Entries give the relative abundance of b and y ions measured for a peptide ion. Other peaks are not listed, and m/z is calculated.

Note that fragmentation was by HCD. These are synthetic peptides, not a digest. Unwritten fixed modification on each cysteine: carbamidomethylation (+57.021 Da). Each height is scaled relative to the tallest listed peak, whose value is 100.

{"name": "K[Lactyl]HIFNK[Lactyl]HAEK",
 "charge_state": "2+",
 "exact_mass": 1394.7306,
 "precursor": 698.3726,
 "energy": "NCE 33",
 "peaks": [[147.113, 6, "y1"], [276.155, 7, "y2"], [338.182, 100, "b2"], [347.193, 16, "y3"], [451.266, 29, "b3"], [456.751, 2, "b6^2"], [484.251, 15, "y4"], [525.280, 15, "b7^2"], [560.799, 10, "b8^2"], [598.315, 27, "y9^2"], [625.320, 12, "b9^2"], [684.367, 9, "y5"], [712.378, 12, "b5"], [798.410, 12, "y6"], [912.494, 15, "b6"], [945.479, 41, "y7"], [1049.553, 8, "b7"], [1058.563, 52, "y8"], [1120.590, 3, "b8"], [1195.622, 5, "y9"], [1249.632, 1, "b9"]]}

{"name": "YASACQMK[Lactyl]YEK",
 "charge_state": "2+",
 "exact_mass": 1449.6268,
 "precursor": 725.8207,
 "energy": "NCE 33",
 "peaks": [[147.113, 51, "y1"], [235.108, 100, "b2"], [276.155, 21, "y2"], [322.140, 73, "b3"], [393.177, 6, "b4"], [439.219, 48, "y3"], [639.335, 55, "y4"], [770.375, 58, "y5"], [898.434, 40, "y6"]]}

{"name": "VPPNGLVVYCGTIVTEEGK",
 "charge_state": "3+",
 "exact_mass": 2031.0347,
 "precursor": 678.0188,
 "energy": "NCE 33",
 "peaks": [[147.113, 23, "y1"], [197.128, 17, "b2"], [204.134, 21, "y2"], [333.177, 21, "y3"], [462.219, 18, "y4"], [465.246, 3, "b5"], [563.267, 71, "y5"], [578.330, 68, "b6"], [662.336, 83, "y6"], [677.398, 100, "b7"], [678.329, 48, "y12^2"], [775.420, 28, "y7"], [776.466, 80, "b8"], [876.467, 19, "y8"], [933.489, 60, "y9"], [939.530, 28, "b9"], [1093.519, 25, "y10"], [1099.560, 3, "b10"], [1156.582, 8, "b11"], [1256.583, 11, "y11"]]}

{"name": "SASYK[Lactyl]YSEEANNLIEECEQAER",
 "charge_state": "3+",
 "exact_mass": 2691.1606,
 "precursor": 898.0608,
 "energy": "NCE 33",
 "peaks": [[159.076, 41, "b2"], [175.119, 100, "y1"], [246.108, 23, "b3"], [304.162, 24, "y2"], [375.199, 51, "y3"], [409.172, 13, "b4"], [503.257, 68, "y4"], [609.288, 31, "b5"], [632.300, 50, "y5"], [638.796, 10, "y10^2"], [772.351, 22, "b6"], [859.383, 10, "b7"], [1117.468, 18, "b9"], [1188.505, 12, "b10"], [1195.010, 10, "b20^2"], [1302.548, 11, "b11"]]}

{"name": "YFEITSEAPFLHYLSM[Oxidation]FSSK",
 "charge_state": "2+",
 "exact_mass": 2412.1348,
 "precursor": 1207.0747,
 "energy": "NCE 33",
 "peaks": [[147.113, 6, "y1"], [234.145, 11, "y2"], [311.139, 100, "b2"], [321.177, 17, "y3"], [440.182, 85, "b3"], [468.245, 13, "y4"], [553.266, 8, "b4"], [614.805, 1, "y10^2"], [615.281, 4, "y5"], [654.313, 5, "b5"], [688.339, 1, "y11^2"], [702.313, 12, "y6"], [736.866, 6, "y12^2"], [741.345, 1, "b6"], [815.397, 11, "y7"], [836.906, 1, "y14^2"], [856.422, 1, "b14^2"], [870.388, 2, "b7"], [880.422, 2, "y15^2"], [899.938, 1, "b15^2"], [930.945, 2, "y16^2"], [978.460, 17, "y8"], [987.487, 2, "y17^2"], [1052.009, 1, "y18^2"], [1115.519, 17, "y9"], [1125.543, 2, "y19^2"], [1228.603, 8, "y10"], [1298.630, 1, "b11"], [1375.672, 3, "y11"], [1435.689, 4, "b12"], [1472.724, 23, "y12"], [1543.761, 8, "y13"], [1598.753, 3, "b13"], [1672.804, 2, "y14"], [1711.837, 2, "b14"], [1759.836, 4, "y15"], [1798.869, 4, "b15"], [1860.884, 5, "y16"], [1973.968, 1, "y17"]]}

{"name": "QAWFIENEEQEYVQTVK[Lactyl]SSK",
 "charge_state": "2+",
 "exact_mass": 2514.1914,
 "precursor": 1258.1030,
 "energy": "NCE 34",
 "peaks": [[147.113, 88, "y1"], [200.103, 43, "b2"], [321.177, 31, "y3"], [386.182, 89, "b3"], [521.293, 100, "y4"], [721.409, 38, "y6"]]}